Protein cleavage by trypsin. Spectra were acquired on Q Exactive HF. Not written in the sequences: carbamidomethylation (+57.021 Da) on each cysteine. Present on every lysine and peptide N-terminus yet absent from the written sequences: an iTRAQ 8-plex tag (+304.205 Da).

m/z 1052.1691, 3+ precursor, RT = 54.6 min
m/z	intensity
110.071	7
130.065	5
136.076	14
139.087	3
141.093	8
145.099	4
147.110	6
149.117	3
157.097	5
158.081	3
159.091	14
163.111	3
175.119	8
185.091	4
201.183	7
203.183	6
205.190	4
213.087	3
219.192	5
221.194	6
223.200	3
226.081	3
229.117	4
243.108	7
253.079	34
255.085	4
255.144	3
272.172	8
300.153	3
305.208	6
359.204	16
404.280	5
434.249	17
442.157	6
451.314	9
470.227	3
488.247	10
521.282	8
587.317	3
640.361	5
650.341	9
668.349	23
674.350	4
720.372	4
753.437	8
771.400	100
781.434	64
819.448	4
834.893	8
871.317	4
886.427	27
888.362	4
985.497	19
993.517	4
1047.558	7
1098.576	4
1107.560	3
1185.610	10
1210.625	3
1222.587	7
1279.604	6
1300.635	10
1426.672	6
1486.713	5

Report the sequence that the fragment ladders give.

Since the precursor at m/z 1052.1691 has charge 3+, its neutral mass is 3153.485 Da.

y-ion series, C-terminus onward, starting at 19.018 (water plus a proton):
y1 175.119: +156.101 = R
y2 272.172: +97.053 = P
y3 359.204: +87.032 = S
y4 488.247: +129.043 = E
y5 587.317: +99.070 = V
y6 674.350: +87.033 = S
y7 771.400: +97.050 = P
y8 886.427: +115.027 = D
y9 985.497: +99.070 = V
y10 1098.576: +113.079 = L/I
y11 1185.610: +87.034 = S
y12 1300.635: +115.025 = D
y13 1486.713: +186.078 = W
Last y ion to whole peptide (MH+): 1667.78 = an unresolved gap

b ions, from the N-terminus, starting at a proton (1.007):
b1 434.249: +433.242 = E with the terminal +304.21
b2 521.282: +87.033 = S
b3 668.349: +147.067 = F
b4 781.434: +113.085 = L/I
b6 993.517: +212.083 = a gap that fits D + P (order open)
b7 1107.560: +114.043 = N
b8 1222.587: +115.027 = D
b9 1279.604: +57.017 = G
b10 1426.672: +147.068 = F

Given the precursor mass, the b ion at 1426.672 and the y ion at 1486.713 break bonds that are 242.12 apart: a gap that fits E + L/I, or N + Q (order open)

Together the steps give ESFL[212.083]NDGF[242.12]WDSLVDPSVESPR, with each open stretch written as its mass. Each L may be isoleucine.

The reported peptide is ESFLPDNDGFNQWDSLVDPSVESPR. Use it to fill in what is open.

Gap 212.083 -> PD (212.080)
Gap 242.12 -> NQ (242.102)
Total: 3153.483 Da calculated, 3153.485 Da from the precursor.

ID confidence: firm
Peaks accounted for:
- 175.119: y1+
- 272.172: y2+
- 359.204: y3+
- 488.247: y4+
- 587.317: y5+
- 674.350: y6+
- 771.400: y7+
- 886.427: y8+
- 985.497: y9+
- 1098.576: y10+
- 1185.610: y11+
- 1300.635: y12+
- 1486.713: y13+
- 434.249: b1+
- 521.282: b2+
- 668.349: b3+
- 781.434: b4+
- 993.517: b6+
- 1107.560: b7+
- 1222.587: b8+
- 1279.604: b9+
- 1426.672: b10+
- 255.144: y2-NH3+
- 470.227: y4-H2O+
- 650.341: b3-H2O+
- 640.361: a3+
- 157.097: PS-CO internal
- 185.091: PS internal
- 213.087: PD internal
- 229.117: VE internal
- 243.108: NQ internal
- 442.157: PDND internal
- 159.091: imm W